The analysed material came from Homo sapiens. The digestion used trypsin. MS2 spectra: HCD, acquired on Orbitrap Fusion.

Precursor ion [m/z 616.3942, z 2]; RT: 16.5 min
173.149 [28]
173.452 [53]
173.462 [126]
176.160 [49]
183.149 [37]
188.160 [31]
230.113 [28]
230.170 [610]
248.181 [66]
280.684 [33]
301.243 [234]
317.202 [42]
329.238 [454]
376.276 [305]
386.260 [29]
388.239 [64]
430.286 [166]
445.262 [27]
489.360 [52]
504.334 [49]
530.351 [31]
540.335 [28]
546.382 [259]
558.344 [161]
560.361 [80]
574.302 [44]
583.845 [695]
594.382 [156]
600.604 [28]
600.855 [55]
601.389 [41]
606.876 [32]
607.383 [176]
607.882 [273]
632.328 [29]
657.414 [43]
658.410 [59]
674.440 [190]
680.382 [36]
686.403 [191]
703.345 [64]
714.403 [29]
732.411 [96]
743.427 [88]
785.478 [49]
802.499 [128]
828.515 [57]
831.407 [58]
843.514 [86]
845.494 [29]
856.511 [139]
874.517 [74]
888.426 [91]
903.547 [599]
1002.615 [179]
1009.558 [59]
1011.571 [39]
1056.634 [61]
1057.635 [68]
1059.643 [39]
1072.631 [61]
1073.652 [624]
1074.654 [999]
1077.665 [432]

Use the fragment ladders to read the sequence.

The precursor sits at m/z 616.3942 with charge 2+, so the neutral mass is 1230.774 Da.

y ladder, read from the C-terminal end, beginning with water plus a proton (19.018):
y1 376.276: +357.258 = K(+229.16)
y2 489.360: +113.084 = L/I
y3 546.382: +57.022 = G
y4 674.440: +128.058 = Q
y5 802.499: +128.059 = Q
y6 903.547: +101.048 = T
Step from the last y ion to MH+: 328.23 = V with the terminal +229.16

b series, read from the N-terminus, starting from a proton (1.007):
b1 329.238: +328.231 = V with the terminal +229.16
b2 430.286: +101.048 = T
b3 558.344: +128.058 = Q
b4 686.403: +128.059 = Q
b5 743.427: +57.024 = G
b6 856.511: +113.084 = L/I
How far from the last b ion to MH+ minus water? 357.26 = K(+229.16)

Calculated mass 1230.770 Da; matched peptide (+229.16)-VTQQGLK(+229.16). Caveat: nothing in these steps tells L from I.

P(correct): 99%
Ions assigned: y1 at 376.276, y2 at 489.360, y3 at 546.382, y4 at 674.440, y5 at 802.499, y6 at 903.547, b1 at 329.238, b2 at 430.286, b3 at 558.344, b4 at 686.403, b5 at 743.427, b6 at 856.511, y4-NH3 at 657.414, y5-NH3 at 785.478, b3-H2O at 540.335, a1 at 301.243, a3 at 530.351, a4 at 658.410, a6 at 828.515, precursor-H2O++ at 607.383, precursor-NH3++ at 607.882, tag ion at 230.170